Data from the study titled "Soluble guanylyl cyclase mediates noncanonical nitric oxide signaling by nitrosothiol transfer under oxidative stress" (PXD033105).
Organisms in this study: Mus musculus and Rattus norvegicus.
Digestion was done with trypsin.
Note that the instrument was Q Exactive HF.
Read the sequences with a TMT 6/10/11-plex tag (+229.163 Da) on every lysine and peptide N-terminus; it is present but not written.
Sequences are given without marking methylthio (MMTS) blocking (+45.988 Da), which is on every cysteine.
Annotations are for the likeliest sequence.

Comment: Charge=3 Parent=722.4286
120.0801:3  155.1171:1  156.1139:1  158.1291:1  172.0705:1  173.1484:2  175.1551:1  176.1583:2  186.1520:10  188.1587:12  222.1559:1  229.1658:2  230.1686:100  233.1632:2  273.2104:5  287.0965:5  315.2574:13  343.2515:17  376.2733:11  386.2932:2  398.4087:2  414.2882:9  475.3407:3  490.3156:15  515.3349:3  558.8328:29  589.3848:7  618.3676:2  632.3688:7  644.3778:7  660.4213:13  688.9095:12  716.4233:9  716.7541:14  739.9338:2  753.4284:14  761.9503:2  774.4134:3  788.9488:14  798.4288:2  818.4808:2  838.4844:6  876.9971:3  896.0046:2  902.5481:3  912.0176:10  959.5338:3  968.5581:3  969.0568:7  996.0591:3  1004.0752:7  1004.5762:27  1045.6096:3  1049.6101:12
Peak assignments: 376.27 [y1]; 490.32 [y2]; 589.38 [y3]; 660.42 [y4]; 902.55 [y6]; 1049.61 [y7]; 912.02 [y12++]; 343.25 [b1]; 414.29 [b2]; 515.33 [b3]; 644.38 [b4]; 558.83 [b6++]; 632.37 [b7++]; 688.91 [b8++]; 753.43 [b9++]; 788.95 [b10++]; 838.48 [b11++]; 315.26 [a1]; 386.29 [a2]; 716.42 [prec-H2O+++]; 716.75 [prec-NH3+++]; 120.08 [imm(F)]; 230.17 [whole tag]
Best hit: IATEKDFLEAVNK [99%]
PTMs: only the fixed ones | Formula: C90[13C]12H168N19[15N]3O28 | Monoisotopic mass: 2164.2712 Da | Mass error: -3.3 ppm